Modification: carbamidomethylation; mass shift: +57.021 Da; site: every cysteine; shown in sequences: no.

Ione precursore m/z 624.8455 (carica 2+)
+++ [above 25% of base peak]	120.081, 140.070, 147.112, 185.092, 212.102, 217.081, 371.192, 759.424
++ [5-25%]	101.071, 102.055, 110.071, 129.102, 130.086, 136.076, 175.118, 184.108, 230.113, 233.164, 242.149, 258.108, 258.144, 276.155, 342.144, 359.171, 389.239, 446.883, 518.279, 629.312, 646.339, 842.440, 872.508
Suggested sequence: QTFIIQELEK - 0.99
Monoisotopic mass: 1247.6762 Da | Precursor error: +0.2 ppm | Bonds covered: 8 of 9 | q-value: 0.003 | Precursor neutral mass: 1247.676 Da | Residues the ladder does not order: Q1-T2
Assigned peaks: a1 101.071 | imm(E) 102.055 | imm(F) 120.081 | y1-H2O 129.102 | y1-NH3 130.086 | y1 147.112 | b2-H2O 212.102 | b2 230.113 | int. IQ 242.149 | int. QE 258.108 | y2-H2O 258.144 | y2 276.155 | b3-H2O 359.171 | int. IQE 371.192 | y3 389.239 | y4 518.279 | y5-NH3 629.312 | y5 646.339 | y6 759.424 | b7-H2O 842.440 | y7 872.508

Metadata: Sample organism: Mus musculus. The study used heparin affinity proteomics to identify heparin-binding proteins in pancreas and plasma of normal mice and mice with caerulein-induced acute pancreatitis. This dataset covers the heparin-bound fraction of plasma from normal mice and mice with acute pancreatitis. The sample: strain: CD1; material: plasma; extract: heparin-bound fraction; health: normal pancreas. Proteins were cut into peptides with trypsin. Instrument for these spectra: Q Exactive.